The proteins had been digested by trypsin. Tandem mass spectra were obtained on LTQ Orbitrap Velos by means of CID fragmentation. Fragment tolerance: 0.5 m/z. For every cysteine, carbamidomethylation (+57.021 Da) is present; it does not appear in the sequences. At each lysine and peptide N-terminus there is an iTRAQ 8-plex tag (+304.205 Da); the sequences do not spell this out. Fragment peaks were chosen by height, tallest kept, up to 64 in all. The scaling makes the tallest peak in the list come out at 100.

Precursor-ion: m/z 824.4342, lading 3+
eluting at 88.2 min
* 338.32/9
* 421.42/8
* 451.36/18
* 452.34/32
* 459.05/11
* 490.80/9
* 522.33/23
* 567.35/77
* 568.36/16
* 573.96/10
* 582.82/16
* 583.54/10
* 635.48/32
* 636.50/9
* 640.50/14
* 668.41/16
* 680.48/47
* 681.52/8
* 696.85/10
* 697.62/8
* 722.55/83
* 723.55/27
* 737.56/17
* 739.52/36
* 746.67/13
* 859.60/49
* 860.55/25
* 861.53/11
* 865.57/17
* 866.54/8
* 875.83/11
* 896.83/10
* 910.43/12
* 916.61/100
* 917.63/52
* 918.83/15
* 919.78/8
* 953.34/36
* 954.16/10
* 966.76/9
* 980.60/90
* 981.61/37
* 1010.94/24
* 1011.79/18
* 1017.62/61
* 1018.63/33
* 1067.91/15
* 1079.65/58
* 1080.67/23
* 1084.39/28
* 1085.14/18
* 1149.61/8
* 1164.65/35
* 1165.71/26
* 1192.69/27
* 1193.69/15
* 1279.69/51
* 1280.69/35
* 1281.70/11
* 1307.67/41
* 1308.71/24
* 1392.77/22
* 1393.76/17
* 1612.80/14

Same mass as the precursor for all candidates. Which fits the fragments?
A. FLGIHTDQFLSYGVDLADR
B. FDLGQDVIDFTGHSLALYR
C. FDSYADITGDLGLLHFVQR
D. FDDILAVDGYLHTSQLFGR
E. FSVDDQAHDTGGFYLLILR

B (FDLGQDVIDFTGHSLALYR). For the b and y ions, the match counts are 3 for A, 32 for B, 5 for C, 8 for D and 7 for E.

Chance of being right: 0.99
Assignments:
  338.32 y2
  451.36 y3
  522.33 y4
  635.48 y5
  722.55 y6
  859.60 y7
  916.61 y8
  1017.62 y9
  1164.65 y10
  582.82 y10++
  1279.69 y11
  640.50 y11++
  1392.77 y12
  696.85 y12++
  746.67 y13++
  896.83 y16++
  953.34 y17++
  452.34 b1
  567.35 b2
  680.48 b3
  865.57 b5
  980.60 b6
  490.80 b6++
  1079.65 b7
  1192.69 b8
  1307.67 b9
  1612.80 b12
  875.83 b13++
  1067.91 b17++
  573.96 y10-H2O++
  966.76 b15-H2O++
  459.05 y8++ or y12-H2O+++
  737.56 b4 or y13-H2O++
  1010.94 y18++ or b16++
  568.36 b2 M+1
  636.50 y5 M+1
  681.52 b3 M+1
  723.55 y6 M+1
  860.55 y7 M+1
  917.63 y8 M+1
  981.61 b6 M+1
  1018.63 y9 M+1
  1080.67 b7 M+1
  1165.71 y10 M+1
  1193.69 b8 M+1
  1280.69 y11 M+1
  1308.71 b9 M+1
  1393.76 y12 M+1